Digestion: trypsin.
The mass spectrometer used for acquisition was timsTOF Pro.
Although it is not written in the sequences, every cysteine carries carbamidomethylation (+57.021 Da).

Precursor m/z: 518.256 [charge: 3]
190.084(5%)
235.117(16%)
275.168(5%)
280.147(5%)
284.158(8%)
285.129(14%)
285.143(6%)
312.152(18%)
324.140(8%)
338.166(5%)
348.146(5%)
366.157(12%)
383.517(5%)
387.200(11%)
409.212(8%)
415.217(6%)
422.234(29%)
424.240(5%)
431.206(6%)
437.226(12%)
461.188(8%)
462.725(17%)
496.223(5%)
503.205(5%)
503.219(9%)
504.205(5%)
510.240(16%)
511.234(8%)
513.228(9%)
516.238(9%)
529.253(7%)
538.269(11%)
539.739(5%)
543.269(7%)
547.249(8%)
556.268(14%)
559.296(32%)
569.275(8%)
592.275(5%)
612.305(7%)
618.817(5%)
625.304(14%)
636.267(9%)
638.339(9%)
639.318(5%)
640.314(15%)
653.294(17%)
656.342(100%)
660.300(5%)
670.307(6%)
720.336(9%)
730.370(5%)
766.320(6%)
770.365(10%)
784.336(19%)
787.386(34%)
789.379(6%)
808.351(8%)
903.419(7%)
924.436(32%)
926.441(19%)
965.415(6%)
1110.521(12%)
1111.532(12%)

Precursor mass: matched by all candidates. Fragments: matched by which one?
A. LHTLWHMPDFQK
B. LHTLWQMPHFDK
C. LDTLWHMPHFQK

C. Ion types: b and y; matched: 3 for A, 2 for B and 10 for C.

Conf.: firm, 99%
Labelled peaks: PH internal = 235.117; y2 = 275.168; y4²⁺ = 280.147; HF internal = 285.129; b3-H2O = 312.152; WH internal = 324.140; HMP internal = 366.157; y3 = 422.234; LWH internal = 437.226; y7²⁺ = 462.725; PHFQ internal = 510.240; DTLW internal = 516.238; TLWH internal = 538.269; y8-NH3²⁺ = 547.249; y4 = 559.296; y9²⁺ = 612.305; y5-NH3 = 639.318; y5 = 656.342; y11²⁺ = 720.336; y6-NH3 = 770.365; y6 = 787.386; y7 = 924.436; y8 = 1110.521; y8 M+1 = 1111.532